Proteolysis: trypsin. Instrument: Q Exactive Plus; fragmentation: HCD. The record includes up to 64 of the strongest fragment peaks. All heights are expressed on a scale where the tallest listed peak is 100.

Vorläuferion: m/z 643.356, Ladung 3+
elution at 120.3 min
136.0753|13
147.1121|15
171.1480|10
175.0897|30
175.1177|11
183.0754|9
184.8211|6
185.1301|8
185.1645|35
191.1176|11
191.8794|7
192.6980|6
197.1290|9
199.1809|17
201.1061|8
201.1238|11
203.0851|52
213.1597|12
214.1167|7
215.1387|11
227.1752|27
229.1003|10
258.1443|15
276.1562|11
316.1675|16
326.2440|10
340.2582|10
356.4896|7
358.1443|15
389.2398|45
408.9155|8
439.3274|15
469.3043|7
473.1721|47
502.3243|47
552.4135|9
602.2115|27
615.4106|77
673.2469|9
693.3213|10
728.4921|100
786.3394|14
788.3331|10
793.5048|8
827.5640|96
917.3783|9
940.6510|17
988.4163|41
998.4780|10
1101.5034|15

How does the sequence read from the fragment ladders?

The precursor ion at m/z 643.356 carries charge 3+, so its neutral mass is 1927.046 Da.

y series, read from the C-terminus, beginning at water plus a proton (19.018):
y1 147.1121: +128.0943 = K
y2 276.1562: +129.0441 = E
y3 389.2398: +113.0836 = L/I
y4 502.3243: +113.0845 = L/I
y5 615.4106: +113.0863 = L/I
y6 728.4921: +113.0815 = L/I
y7 827.5640: +99.0719 = V
y8 940.6510: +113.0870 = L/I
Subtract the last y ion from the whole peptide (MH+): 987.40 = an unassigned stretch

Reading from the N-terminal end, the b series starts at a proton (1.007):
b2 203.0851: +202.0778 = perhaps A + M, or D + S, or T + T (order unknown)
b3 316.1675: +113.0824 = L/I
b(n) 788.3331: +472.1656 = an unassigned stretch
b(n) 917.3783: +129.0452 = E
b(n) 988.4163: +71.0380 = A
b(n) 1101.5034: +113.0871 = L/I

Putting the steps together: <gap 202.0778>L<gap 472.1656>EALVLLLLEK. This is not a full sequence. L stands for leucine or isoleucine, which have the same mass.

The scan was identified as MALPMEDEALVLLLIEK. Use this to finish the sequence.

- MA: calculated 202.078, observed 202.0778
- PMED: calculated 472.163, observed 472.1656
Calculated mass 1927.041 Da; observed 1927.046 Da.

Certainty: 0.99
Peaks accounted for: {"y1": 147.1121, "y2": 276.1562, "y3": 389.2398, "y4": 502.3243, "y5": 615.4106, "y6": 728.4921, "y7": 827.5640, "y8": 940.6510, "b2": 203.0851, "b3": 316.1675, "b7": 788.3331, "b8": 917.3783, "b9": 988.4163, "b10": 1101.5034, "y2-H2O": 258.1443, "a2": 175.0897, "AL internal": 185.1301, "LV-CO internal": 185.1645, "LL-CO internal": 199.1809, "PM-CO internal": 201.1061, "LV internal": 213.1597, "LL internal": 227.1752, "PM internal": 229.1003, "LVL internal": 326.2440, "LLL internal": 340.2582, "PME internal": 358.1443, "LVLL internal": 439.3274, "LLIE internal": 469.3043, "PMED internal": 473.1721, "PMEDE internal": 602.2115, "PMEDEA internal": 673.2469}